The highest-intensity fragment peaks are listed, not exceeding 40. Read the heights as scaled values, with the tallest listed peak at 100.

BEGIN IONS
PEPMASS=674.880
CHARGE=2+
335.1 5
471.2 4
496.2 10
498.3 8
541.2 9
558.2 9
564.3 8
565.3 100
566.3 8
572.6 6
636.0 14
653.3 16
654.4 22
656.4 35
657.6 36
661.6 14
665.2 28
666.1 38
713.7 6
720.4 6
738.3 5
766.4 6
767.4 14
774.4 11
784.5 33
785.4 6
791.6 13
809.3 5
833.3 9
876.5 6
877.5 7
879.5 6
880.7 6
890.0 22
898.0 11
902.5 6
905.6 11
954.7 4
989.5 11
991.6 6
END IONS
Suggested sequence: ISDQNIIPSVTR(+6)
Assignment confidence: 85%
Modified residues: a heavy SILAC label on R12
Calculated mass: 1347.7454 Da
Matched intensity: 51%
Bonds covered: 3 of 11
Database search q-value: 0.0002
Source protein: GRB10-interacting GYF protein 2 (GIGYF2, Q6Y7W6)
Organism: Homo sapiens
Observed mass: 1347.745 Da
Order taken from the database: I1-Q4, P8-R12
Explained peaks: 565.3 = y5, 791.6 = y7, 905.6 = y8, 558.2 = b5, 784.5 = b7, 774.4 = y7-NH3, 541.2 = b5-NH3, 653.3 = b6-H2O, 654.4 = b6-NH3, 766.4 = b7-H2O, 767.4 = b7-NH3, 666.1 = p-H2O^2, 566.3 = y5+i, 785.4 = b7+i

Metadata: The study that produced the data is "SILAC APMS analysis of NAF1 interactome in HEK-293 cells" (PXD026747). Species sampled: Homo sapiens. Sample details: strain: Flp-In T-REx 293; material: cells; time: 3 h induction. enzyme=trypsin. The mass spectrometer was LTQ Orbitrap Elite. Low-resolution MS/MS; allow 0.5 m/z on fragment masses.